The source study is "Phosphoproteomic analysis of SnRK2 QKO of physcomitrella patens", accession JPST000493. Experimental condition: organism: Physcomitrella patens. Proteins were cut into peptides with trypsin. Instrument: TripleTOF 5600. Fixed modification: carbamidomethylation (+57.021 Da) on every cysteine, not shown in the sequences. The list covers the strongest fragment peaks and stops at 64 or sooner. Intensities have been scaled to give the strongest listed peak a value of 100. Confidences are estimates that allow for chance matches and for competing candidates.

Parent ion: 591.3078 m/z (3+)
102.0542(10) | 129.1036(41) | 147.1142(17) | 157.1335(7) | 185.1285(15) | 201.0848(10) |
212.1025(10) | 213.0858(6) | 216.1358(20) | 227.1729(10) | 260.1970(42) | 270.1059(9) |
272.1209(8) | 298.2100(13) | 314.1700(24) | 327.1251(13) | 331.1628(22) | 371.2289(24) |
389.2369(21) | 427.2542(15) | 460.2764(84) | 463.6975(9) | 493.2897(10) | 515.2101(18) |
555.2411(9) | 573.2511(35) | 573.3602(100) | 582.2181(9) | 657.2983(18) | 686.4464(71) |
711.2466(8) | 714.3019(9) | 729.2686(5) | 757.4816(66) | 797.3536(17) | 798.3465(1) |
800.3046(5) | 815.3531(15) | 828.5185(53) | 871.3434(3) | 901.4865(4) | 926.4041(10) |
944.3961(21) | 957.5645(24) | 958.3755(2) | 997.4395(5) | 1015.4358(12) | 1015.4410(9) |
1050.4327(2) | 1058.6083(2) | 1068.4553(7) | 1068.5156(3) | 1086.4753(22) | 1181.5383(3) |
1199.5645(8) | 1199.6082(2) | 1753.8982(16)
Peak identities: 147.1142 -> y1 +K | 260.1970 -> y2 +L | 389.2369 -> y3 +E | 460.2764 -> y4 +A | 573.3602 -> y5 +L | 686.4464 -> y6 +L | 757.4816 -> y7 +A | 828.5185 -> y8 +A | 957.5645 -> y9 +E | 1058.6083 -> y10 +T | 216.1358 -> b2 +SK | 331.1628 -> b3 +D | 714.3019 -> b7 | 815.3531 -> b8 +T | 944.3961 -> b9 +E | 1015.4358 -> b10 +A | 1086.4753 -> b11 +A | 1199.5645 -> b12 +L | 129.1036 -> y1-H2O | 371.2289 -> y3-H2O | 797.3536 -> b8-H2O | 463.6975 -> b9-H2O^2 | 1068.4553 -> b11-H2O | 1181.5383 -> b12-H2O | 157.1335 -> internal AL-CO | 185.1285 -> internal AL | 212.1025 -> internal PN | 213.0858 -> internal DP | 298.2100 -> internal ALL | 314.1700 -> internal LAE | 427.2542 -> internal LLAE | 102.0542 -> imm(E)
Proposed peptide: SKDPNDGTEAALLAELK (confidence 0.99)
Molecular formula: C75H126N20O29
Theoretical neutral mass: 1770.9000 Da
Precursor mass error: +0.9 ppm
Backbone bonds with an ion: 12 of 16
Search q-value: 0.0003
Neutral mass: 1770.902 Da